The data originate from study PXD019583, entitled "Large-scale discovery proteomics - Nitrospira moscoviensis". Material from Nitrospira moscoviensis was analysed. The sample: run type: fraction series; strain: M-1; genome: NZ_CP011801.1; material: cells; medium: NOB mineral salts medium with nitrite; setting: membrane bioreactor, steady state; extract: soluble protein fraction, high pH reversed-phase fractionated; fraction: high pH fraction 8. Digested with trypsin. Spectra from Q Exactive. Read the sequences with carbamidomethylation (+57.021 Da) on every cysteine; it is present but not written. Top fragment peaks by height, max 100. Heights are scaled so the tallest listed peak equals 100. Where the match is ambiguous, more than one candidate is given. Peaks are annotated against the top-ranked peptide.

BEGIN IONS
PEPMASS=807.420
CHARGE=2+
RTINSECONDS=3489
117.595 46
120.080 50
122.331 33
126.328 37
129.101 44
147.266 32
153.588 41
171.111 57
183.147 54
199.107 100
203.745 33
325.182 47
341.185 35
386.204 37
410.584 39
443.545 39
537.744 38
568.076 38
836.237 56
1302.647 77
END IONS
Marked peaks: {"1302.65": "y11", "199.11": "b2", "129.10": "y1-H2O", "386.20": "y3-H2O", "171.11": "a2"}
Best candidate: TPISAEQLEQIEQK (confidence 0.60)
Neutral mass: 1612.825 Da